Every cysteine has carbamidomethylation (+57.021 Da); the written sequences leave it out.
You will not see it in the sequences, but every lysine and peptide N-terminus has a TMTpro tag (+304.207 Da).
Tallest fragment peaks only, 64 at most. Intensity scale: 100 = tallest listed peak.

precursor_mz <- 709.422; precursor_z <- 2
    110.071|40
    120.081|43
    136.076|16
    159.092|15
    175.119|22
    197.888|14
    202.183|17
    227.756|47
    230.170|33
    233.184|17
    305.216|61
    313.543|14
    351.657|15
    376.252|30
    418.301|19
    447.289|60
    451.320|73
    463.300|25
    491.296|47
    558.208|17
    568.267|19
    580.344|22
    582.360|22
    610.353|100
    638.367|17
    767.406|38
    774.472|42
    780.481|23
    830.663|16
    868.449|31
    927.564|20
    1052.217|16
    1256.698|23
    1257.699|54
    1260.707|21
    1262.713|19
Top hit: no confident match
Precursor neutral mass: 1416.829 Da

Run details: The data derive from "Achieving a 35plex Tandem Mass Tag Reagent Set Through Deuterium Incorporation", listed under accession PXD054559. Material from Homo sapiens was analysed. The sample: material: cells. The proteins were cleaved with trypsin. Method used for fragmentation: HCD.